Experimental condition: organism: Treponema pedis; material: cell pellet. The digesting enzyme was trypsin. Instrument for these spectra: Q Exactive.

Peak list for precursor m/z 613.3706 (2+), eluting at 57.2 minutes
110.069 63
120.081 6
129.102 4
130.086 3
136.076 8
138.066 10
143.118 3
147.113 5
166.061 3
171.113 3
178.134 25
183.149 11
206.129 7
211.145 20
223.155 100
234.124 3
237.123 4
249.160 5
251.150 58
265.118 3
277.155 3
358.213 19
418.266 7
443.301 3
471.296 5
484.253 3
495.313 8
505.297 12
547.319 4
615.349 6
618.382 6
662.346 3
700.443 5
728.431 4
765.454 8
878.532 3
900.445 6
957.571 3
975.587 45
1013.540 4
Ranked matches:
#1 HLPLFLSGLTK (confidence 99%)
Mods: none | Molecular formula: C59H96N14O14 | Error: +2.9 ppm | Explained intensity: 65% | Bonds covered: 7 of 10 | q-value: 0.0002
Explained peaks: 147.113: y1 | 418.266: y4 | 505.297: y5 | 618.382: y6 | 765.454: y7 | 878.532: y8 | 975.587: y9 | 251.150: b2 | 129.102: y1-18 | 130.086: y1-17 | 957.571: y9-18 | 223.155: a2 | 143.118: internal GL-28 | 171.113: internal GL | 183.149: internal LP-28 | 211.145: internal LP | 358.213: internal PLF | 471.296: internal LPLF | 615.349: internal PLFLSG | 120.081: immonium F